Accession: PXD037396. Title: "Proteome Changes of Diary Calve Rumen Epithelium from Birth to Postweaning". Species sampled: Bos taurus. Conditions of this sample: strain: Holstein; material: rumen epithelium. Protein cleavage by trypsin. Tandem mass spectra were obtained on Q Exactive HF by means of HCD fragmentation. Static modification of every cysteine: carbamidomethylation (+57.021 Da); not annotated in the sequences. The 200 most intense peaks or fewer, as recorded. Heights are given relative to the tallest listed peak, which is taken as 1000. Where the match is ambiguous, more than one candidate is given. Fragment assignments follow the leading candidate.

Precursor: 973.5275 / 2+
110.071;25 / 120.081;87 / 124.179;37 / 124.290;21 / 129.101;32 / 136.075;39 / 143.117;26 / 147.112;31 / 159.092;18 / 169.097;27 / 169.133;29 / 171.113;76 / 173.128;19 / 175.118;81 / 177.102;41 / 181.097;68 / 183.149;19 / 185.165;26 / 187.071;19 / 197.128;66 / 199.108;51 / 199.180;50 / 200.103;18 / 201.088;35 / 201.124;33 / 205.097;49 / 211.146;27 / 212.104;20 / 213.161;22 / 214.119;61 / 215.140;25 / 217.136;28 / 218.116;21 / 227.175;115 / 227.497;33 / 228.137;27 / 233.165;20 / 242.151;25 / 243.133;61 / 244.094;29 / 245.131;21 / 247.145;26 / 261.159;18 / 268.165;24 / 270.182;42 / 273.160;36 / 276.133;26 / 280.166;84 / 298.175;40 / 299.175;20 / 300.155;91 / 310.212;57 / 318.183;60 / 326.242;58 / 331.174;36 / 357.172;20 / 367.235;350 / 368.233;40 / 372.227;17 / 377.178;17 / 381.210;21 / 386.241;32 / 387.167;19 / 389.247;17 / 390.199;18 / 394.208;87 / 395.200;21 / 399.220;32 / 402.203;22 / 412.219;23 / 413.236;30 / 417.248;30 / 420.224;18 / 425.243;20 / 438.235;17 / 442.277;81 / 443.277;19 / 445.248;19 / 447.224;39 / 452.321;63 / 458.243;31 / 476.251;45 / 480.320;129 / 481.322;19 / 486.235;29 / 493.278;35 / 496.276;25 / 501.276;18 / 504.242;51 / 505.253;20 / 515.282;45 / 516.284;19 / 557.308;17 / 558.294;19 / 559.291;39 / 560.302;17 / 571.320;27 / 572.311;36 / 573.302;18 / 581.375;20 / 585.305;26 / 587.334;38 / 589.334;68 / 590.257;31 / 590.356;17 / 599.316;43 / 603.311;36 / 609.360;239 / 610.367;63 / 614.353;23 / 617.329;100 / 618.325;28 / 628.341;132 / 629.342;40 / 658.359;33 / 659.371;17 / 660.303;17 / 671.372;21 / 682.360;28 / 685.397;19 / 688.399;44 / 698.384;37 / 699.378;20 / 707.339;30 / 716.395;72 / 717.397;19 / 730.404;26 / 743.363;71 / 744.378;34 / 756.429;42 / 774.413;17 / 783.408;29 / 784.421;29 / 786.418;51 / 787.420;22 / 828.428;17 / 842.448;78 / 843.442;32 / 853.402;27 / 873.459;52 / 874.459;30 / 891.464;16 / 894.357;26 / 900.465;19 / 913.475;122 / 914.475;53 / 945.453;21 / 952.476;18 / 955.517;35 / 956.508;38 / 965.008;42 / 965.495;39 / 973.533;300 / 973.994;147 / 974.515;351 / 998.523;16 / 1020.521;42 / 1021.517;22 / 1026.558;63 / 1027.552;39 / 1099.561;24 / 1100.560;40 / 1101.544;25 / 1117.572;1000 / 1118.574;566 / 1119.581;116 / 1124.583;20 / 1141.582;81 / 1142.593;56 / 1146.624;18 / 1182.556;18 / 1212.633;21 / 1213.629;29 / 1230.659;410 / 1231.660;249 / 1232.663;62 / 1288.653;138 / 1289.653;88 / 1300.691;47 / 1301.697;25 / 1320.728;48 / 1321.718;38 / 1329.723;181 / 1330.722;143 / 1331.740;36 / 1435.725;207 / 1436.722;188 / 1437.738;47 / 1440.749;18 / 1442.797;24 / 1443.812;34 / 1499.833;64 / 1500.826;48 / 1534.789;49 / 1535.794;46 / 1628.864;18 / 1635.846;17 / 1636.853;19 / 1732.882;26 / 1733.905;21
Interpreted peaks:
m/z 175.118: y1 +R
m/z 587.334: y6
m/z 658.359: y7 +A
m/z 786.418: y9 +GA
m/z 873.459: y10 +S
m/z 1020.521: y11 +F
m/z 1117.572: y12 +P
m/z 559.291: y12(2+)
m/z 1230.659: y13 +L
m/z 1329.723: y14 +V
m/z 1442.797: y15 +L
m/z 1499.833: y16 +G
m/z 1628.864: y17 +E
m/z 205.097: b2 +GF
m/z 318.183: b3 +L
m/z 447.224: b4 +E
m/z 504.242: b5 +G
m/z 617.329: b6 +L
m/z 716.395: b7 +V
m/z 1099.561: y12-H2O
m/z 1100.560: y12-NH3
m/z 1212.633: y13-H2O
m/z 1213.629: y13-NH3
m/z 486.235: b5-H2O
m/z 599.316: b6-H2O
m/z 698.384: b7-H2O
m/z 177.102: a2
m/z 476.251: a5
m/z 589.334: a6
m/z 688.399: a7
m/z 965.008: parent-NH3(2+)
m/z 973.533: parent(2+)
m/z 200.103: int(GAA)
m/z 270.182: int(GLV)
m/z 300.155: int(LEG)
m/z 310.212: int(VLP)
m/z 326.242: int(LVL)
m/z 390.199: int(FLE)
m/z 413.236: int(LEGL)
m/z 120.081: imm F
m/z 717.397: b7 isotope
m/z 787.420: y9 isotope
m/z 874.459: y10 isotope
m/z 1021.517: y11 isotope
m/z 1118.574: y12 isotope
m/z 1119.581: y12 2nd isotope
m/z 1231.660: y13 isotope
m/z 1232.663: y13 2nd isotope
m/z 1330.722: y14 isotope
m/z 1443.812: y15 isotope
m/z 1500.826: y16 isotope
Candidate peptides:
1. GFLEGLVLPFSGAAGAQGVR (very strong)
PTMs: none; Formula: C89H140N24O25; Matched intensity: 43%; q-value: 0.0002; Neutral mass: 1945.040 Da